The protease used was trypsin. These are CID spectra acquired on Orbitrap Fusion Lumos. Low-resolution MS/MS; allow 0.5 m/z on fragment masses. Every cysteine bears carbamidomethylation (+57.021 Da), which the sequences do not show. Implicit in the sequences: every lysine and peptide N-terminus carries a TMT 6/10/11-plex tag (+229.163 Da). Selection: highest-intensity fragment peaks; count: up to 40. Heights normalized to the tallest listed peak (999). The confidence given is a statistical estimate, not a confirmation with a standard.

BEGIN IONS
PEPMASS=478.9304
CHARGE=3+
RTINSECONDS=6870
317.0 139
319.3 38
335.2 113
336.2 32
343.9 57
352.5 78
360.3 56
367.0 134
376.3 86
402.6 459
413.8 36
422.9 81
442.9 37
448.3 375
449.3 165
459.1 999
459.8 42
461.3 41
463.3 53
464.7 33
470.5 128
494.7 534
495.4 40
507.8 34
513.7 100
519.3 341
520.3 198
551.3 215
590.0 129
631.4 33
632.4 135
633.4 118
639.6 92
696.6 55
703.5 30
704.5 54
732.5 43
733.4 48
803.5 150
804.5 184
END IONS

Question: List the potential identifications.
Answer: {"TASGWALALCR": "secure"}

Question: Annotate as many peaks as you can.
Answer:
| m/z | ion |
|---|---|
| 335.2 | y2+ |
| 448.3 | y3+ |
| 519.3 | y4+ |
| 632.4 | y5+ |
| 317.0 | y5++ |
| 703.5 | y6+ |
| 732.5 | b5+ |
| 367.0 | b5++ |
| 803.5 | b6+ |
| 402.6 | b6++ |
| 459.1 | b7++ |
| 494.7 | b8++ |
| 461.3 | a3+ |

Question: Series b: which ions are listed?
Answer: b5, b6, b7 and b8.

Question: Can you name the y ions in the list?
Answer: y2, y3, y4, y5 and y6.

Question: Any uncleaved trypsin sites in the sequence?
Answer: None present.